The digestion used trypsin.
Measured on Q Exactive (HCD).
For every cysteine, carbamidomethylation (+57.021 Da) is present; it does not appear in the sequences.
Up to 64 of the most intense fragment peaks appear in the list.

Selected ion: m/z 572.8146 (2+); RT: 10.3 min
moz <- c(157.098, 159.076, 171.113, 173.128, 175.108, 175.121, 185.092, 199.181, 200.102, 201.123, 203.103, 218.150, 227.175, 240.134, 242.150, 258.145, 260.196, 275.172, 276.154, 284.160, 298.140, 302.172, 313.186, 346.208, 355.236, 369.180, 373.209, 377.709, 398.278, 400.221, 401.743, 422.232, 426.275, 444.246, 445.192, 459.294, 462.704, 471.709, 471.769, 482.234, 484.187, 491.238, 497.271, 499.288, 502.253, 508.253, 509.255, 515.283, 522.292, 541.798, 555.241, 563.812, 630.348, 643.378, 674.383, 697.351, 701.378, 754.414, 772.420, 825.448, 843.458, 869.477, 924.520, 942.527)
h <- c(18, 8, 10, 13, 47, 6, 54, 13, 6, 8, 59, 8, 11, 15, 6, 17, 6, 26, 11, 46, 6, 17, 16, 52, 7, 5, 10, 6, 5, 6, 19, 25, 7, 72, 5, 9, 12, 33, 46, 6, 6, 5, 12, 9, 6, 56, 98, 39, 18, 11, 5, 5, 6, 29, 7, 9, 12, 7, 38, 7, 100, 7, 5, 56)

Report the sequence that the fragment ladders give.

The precursor ion at m/z 572.8146 carries charge 2+, so its neutral mass is 1143.615 Da.

Starting from water plus a proton (19.018), the y series reads from the C-terminus:
y2 276.154: +257.136 = maybe A + W, or E + K, or R + T; order not shown
y4 444.246: +168.092 = maybe A + P; order not shown
y5 515.283: +71.037 = A
y6 643.378: +128.095 = K
y7 772.420: +129.042 = E
y8 843.458: +71.038 = A
y9 942.527: +99.069 = V
The last y ion falls 202.09 short of MH+, which corresponds to maybe A + M, or T + T; order not shown

b ions: N-terminus first, starting mass one proton (1.007):
b2 203.103: +202.096 = maybe A + M, or T + T; order not shown
b3 302.172: +99.069 = V
b4 373.209: +71.037 = A
b5 502.253: +129.044 = E
b6 630.348: +128.095 = K
b7 701.378: +71.030 = A
b9 869.477: +168.099 = maybe A + P; order not shown
From the final b ion to the whole peptide (MH+ minus water): 257.13 = maybe A + W, or E + K, or R + T; order not shown

These singly charged ions give only part of the sequence: {202.096}VAEKA{168.099}{257.136}.

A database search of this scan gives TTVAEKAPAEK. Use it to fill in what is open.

TT accounts for the 202.096 gap (calc. 202.095).
PA accounts for the 168.099 gap (calc. 168.090).
EK accounts for the 257.136 gap (calc. 257.138).
Peptide mass: 1143.614 Da (calculated).

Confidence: secure, 99%
Identified fragments:
* 843.458 = y8
* 444.246 = y4
* 203.103 = b2
* 942.527 = y9
* 185.092 = b2-H2O
* 175.108 = a2
* 284.160 = b3-H2O
* 471.769 = y9^2
* 515.283 = y5
* 772.420 = y7
* 643.378 = y6
* 422.232 = y8^2
* 522.292 = y10^2
* 302.172 = b3
* 258.145 = y5^2
* 313.186 = y6-H2O^2
* 240.134 = internal APA
* 173.128 = internal TV-CO
* 497.271 = y5-H2O
* 701.378 = b7
* 276.154 = y2
* 373.209 = b4
* 171.113 = internal VA
* 201.123 = internal TV
* 825.448 = y8-H2O
* 869.477 = b9
* 754.414 = y7-H2O
* 298.140 = internal PAE
* 502.253 = b5
* 630.348 = b6
* 400.221 = internal AEKA
* 377.709 = y7-H2O^2
* 563.812 = precursor-H2O^2
* 369.180 = internal APAE
* 924.520 = y9-H2O